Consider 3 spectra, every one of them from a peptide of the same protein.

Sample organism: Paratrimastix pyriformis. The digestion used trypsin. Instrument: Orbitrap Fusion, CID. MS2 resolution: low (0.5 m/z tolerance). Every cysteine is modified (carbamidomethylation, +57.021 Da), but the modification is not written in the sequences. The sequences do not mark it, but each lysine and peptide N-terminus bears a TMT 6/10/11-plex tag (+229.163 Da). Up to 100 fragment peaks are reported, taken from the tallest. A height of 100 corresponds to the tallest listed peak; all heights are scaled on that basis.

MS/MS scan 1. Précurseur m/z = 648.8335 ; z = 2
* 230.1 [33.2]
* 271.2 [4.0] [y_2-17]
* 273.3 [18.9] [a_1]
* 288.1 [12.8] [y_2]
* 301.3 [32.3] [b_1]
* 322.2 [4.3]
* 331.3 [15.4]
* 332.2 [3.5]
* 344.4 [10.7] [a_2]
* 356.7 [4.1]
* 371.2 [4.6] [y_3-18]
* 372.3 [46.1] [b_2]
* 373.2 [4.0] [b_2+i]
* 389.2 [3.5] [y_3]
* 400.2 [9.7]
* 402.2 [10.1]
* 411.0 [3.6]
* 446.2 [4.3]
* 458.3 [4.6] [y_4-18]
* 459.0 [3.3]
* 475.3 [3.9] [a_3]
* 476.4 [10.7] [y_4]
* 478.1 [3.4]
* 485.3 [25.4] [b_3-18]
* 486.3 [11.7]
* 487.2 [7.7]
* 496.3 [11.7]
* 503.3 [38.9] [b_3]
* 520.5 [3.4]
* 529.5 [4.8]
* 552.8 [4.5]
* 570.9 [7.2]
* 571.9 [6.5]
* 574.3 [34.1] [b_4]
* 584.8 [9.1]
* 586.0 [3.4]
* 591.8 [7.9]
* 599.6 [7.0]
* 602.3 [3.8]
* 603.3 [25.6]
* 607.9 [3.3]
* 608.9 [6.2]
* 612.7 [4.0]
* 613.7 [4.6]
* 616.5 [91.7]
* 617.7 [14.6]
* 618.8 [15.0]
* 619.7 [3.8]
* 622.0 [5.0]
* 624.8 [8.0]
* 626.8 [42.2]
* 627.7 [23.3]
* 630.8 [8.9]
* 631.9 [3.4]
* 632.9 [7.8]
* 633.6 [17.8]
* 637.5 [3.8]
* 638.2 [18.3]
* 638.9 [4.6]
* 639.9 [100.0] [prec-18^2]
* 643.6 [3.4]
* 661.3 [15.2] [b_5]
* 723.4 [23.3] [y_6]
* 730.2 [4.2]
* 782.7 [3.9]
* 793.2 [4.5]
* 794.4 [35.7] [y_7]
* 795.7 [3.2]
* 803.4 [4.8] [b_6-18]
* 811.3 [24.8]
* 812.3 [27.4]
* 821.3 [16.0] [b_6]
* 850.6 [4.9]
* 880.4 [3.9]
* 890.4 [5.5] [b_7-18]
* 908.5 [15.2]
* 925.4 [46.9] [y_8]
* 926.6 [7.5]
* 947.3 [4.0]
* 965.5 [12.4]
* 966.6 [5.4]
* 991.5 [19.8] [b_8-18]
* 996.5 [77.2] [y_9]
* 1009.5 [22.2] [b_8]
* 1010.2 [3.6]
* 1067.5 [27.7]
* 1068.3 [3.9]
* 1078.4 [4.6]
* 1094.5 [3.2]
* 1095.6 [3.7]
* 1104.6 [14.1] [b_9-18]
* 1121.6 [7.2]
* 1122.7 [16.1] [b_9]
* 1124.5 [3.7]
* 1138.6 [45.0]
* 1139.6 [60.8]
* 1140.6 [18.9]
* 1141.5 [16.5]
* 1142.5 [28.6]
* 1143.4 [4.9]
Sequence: AAMASCSTLR
Est. probability: 99%

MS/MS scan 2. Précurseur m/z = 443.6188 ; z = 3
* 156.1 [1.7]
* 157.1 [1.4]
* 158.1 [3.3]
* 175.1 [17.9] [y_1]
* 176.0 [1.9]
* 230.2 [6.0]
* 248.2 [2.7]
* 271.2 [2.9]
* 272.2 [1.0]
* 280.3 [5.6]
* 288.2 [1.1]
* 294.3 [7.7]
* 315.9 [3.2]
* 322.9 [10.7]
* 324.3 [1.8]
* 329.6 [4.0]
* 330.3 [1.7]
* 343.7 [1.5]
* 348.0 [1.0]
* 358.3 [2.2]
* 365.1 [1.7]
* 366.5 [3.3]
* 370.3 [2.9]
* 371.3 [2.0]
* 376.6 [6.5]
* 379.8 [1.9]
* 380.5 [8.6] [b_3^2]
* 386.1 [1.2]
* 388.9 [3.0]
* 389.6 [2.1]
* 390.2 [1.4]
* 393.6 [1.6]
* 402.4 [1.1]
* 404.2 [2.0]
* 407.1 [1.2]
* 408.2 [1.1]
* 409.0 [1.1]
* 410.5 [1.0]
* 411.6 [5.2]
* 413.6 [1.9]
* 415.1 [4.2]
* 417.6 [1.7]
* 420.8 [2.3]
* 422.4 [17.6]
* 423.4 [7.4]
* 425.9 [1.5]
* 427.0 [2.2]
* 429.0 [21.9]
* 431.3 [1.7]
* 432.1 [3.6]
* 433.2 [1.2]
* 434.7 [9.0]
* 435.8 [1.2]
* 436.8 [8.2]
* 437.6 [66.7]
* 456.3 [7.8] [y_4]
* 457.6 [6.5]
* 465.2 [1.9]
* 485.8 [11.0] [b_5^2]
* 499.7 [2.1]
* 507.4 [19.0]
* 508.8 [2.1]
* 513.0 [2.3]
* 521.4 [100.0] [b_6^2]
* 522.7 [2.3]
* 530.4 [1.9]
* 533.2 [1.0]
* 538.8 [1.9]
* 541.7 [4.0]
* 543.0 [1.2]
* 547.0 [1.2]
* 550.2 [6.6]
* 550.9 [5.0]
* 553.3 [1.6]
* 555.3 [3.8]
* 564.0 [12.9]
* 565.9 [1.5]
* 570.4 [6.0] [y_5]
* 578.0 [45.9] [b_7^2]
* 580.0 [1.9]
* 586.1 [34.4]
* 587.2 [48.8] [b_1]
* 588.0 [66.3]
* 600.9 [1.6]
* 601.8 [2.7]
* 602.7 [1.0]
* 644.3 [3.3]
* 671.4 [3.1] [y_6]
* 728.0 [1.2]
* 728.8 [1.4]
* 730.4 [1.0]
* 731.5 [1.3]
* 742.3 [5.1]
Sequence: KATNPAIR
Est. probability: 99%

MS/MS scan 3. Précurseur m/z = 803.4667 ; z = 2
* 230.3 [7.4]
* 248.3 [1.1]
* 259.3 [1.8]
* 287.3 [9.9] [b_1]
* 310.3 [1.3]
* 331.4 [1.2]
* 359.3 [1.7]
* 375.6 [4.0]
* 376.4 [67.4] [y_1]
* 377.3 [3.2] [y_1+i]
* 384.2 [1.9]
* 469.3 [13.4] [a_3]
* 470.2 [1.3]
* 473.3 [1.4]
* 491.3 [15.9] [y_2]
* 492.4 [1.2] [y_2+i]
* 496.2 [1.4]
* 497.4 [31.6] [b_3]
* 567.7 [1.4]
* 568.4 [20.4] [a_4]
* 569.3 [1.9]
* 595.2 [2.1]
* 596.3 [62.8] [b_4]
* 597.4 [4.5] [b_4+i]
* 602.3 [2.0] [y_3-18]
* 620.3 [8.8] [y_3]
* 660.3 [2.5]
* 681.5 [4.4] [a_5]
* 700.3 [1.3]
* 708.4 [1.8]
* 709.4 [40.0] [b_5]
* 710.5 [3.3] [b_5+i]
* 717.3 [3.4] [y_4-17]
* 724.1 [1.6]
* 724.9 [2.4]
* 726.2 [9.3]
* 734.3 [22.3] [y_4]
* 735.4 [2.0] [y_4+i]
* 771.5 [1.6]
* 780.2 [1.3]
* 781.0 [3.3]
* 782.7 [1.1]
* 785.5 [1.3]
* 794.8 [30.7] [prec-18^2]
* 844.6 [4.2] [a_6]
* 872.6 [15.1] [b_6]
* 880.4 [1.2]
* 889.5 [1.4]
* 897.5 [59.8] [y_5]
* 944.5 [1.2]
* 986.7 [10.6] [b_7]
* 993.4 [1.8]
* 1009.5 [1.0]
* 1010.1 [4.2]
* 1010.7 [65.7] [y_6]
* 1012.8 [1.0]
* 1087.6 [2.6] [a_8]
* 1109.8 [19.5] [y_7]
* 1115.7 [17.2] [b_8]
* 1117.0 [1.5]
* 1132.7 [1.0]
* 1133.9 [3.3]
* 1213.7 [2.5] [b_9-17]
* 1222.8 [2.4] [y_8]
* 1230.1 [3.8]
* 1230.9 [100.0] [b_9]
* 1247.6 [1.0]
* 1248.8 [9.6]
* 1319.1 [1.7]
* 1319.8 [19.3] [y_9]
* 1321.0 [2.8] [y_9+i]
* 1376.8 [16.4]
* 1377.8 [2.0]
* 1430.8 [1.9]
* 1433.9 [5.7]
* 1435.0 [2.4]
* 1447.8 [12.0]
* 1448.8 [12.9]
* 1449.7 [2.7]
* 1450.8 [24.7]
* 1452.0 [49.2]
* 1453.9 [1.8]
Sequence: GPLVIYNEDK
Est. probability: 99%

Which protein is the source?
60S ribosomal protein L4-B (PAPYR_3199, A0ABQ8UQ40).

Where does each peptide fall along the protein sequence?
AAMASCSTLR (375-384), GPLVIYNEDK (792-801), KATNPAIR (892-899).

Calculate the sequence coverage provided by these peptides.
covered=28; length=936 residues; coverage=3%